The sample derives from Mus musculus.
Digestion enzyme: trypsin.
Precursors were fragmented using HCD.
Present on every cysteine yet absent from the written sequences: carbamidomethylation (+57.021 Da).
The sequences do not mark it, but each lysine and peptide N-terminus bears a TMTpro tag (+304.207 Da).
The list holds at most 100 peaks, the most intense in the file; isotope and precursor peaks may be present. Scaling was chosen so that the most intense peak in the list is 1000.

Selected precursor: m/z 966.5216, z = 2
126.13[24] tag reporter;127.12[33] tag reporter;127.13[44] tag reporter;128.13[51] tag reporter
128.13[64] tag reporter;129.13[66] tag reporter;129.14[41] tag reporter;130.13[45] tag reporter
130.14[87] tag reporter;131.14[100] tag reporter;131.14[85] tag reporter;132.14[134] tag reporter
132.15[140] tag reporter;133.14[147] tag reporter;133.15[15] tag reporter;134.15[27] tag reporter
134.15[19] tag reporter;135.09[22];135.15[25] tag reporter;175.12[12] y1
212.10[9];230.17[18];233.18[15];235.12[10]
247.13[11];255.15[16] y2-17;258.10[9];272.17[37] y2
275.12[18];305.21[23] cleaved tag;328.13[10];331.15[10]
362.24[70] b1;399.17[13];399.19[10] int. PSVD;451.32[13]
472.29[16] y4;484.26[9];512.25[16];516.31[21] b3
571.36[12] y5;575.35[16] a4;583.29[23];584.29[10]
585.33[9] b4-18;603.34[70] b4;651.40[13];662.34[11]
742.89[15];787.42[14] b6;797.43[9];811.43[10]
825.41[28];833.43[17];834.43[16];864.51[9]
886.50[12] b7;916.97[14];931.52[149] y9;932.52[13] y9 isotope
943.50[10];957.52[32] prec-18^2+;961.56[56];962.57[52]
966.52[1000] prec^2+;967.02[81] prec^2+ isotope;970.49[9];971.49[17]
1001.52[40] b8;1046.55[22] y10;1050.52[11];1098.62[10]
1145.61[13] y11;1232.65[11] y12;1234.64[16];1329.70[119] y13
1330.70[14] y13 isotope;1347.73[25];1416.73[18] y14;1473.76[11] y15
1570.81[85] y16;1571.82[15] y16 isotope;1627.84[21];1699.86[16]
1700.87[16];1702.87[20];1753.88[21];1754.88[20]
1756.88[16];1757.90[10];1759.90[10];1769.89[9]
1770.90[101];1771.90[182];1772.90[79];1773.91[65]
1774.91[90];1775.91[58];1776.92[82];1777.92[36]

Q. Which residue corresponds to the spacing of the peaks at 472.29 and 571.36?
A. Observed difference: 99.07. Matching residue: valine (V). Residue mass: 99.07.

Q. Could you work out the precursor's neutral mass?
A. The value is 1931.029 Da, the product of (m/z − 1.00728) and 2.

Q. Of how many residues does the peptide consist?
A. 17 residues in total.

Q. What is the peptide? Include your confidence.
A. GPGSPSVDSSSVVTVPR
How sure: 0.99

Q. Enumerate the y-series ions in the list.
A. y1, y2, y4, y5, y9, y10, y11, y12, y13, y14, y15 and y16.

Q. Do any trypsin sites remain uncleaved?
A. None were missed.

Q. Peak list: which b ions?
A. b1, b3, b4, b6, b7 and b8.

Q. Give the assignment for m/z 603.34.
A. The ion b4 accounts for m/z 603.34: the first 4 residues (GPGS), charge 1+.